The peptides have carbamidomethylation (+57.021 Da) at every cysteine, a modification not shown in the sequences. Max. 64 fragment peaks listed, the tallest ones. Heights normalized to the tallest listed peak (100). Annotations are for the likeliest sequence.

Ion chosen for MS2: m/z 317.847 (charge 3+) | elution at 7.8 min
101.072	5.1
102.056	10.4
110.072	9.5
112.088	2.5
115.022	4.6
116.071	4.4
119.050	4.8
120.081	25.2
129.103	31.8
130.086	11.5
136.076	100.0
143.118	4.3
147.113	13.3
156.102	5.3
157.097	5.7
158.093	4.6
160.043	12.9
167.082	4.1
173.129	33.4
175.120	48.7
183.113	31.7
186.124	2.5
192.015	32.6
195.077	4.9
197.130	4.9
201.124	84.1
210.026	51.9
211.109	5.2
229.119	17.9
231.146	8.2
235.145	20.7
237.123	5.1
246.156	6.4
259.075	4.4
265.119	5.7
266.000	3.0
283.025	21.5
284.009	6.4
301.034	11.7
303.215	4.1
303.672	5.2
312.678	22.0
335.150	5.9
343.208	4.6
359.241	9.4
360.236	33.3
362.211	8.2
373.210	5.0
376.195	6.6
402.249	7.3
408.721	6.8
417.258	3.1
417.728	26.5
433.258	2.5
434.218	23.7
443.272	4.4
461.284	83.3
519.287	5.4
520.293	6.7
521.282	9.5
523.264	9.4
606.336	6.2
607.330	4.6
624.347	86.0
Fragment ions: imm. E (102.06), imm. R-NH3 (112.09), imm. Y (136.08), y1-NH3 (158.09), y1 (175.12), int. GK (186.12), a2 (201.12), b2-H2O (211.11), b2 (229.12), y4^2 (231.15), int. YT-CO (237.12), int. YT (265.12), y2 (303.22), y5-H2O^2 (303.67), y5^2 (312.68), y3-NH3 (343.21), y3 (360.24), y6^2 (362.21), y7-H2O^2 (417.73), y4-H2O (443.27), y4 (461.28), y5-H2O (606.34), y5 (624.35)
Candidate: VEVYTGKR
Match probability: 99%
Chemical formula: C42H70N12O13
Calculated monoisotopic mass: 950.5185 Da
Matched intensity: 55%
Bond coverage: 6 of 7
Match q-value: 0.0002
Source protein: RNA-binding protein, putative (PF3D7_1360900.1, C0H5J5)
Protein's organism: Plasmodium falciparum
Order not fixed by the main ion series: V1-E2

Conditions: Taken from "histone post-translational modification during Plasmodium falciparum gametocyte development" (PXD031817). organism=Plasmodium falciparum 3D7. The study characterizes histone post-translational modifications in Plasmodium falciparum gametocytes across development. Histones were extracted from early (day 4, stage II), middle (day 8, stage III-IV) and late (day 12, stage V) gametocytes and analysed by mass spectrometry. Experimental condition: strain: 3D7; material: gametocytes; extract: acid-extracted histones, in-gel digest. Proteins were digested with trypsin. Measured on Q Exactive Plus.